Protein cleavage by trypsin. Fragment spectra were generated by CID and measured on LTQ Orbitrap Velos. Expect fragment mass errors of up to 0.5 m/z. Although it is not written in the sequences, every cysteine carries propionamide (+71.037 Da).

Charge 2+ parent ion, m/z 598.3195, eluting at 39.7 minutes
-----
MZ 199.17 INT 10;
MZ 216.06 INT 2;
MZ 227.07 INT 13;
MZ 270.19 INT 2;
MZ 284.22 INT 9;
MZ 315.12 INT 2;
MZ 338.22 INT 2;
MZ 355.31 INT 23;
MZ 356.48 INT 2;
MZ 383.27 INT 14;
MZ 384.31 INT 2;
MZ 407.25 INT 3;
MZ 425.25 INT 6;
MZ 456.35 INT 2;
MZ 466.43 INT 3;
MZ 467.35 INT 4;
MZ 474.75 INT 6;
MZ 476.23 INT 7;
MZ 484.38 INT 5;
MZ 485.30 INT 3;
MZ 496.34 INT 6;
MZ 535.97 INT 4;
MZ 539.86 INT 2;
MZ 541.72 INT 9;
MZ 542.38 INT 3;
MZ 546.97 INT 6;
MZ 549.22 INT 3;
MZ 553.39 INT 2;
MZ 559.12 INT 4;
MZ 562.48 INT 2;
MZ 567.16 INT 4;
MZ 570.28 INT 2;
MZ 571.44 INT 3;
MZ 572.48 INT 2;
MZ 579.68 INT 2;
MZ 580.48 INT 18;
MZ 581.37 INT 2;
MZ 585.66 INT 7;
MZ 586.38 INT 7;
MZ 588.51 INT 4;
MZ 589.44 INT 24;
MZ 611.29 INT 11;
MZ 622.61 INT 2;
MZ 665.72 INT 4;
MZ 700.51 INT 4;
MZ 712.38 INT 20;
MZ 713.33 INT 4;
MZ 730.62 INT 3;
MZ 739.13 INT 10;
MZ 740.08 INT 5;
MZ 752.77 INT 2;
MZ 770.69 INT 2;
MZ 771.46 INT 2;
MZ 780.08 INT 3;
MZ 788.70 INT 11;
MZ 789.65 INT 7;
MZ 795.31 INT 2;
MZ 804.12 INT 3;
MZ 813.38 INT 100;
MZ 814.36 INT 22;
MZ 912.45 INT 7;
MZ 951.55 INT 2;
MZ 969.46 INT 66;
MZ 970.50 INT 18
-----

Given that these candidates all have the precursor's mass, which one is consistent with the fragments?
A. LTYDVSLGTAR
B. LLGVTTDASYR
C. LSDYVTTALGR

B

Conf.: very high, 99%
Annotated peaks: 813.38 -> y7, 969.46 -> y9, 589.44 -> prec-H2O 2+, 355.31 -> a4, 814.36 -> y7 iso1, 712.38 -> y6, 970.50 -> y9 iso1, 383.27 -> b4, 227.07 -> b2, 611.29 -> y5, 199.17 -> a2, 284.22 -> b3, 541.72 -> y10 2+, 912.45 -> y8, 496.34 -> y4, 425.25 -> y3, 484.38 -> b5, 713.33 -> y6 iso1, 700.51 -> b7, 456.35 -> a5, 795.31 -> y7-H2O, 771.46 -> b8, 338.22 -> y2, 384.31 -> b4 iso1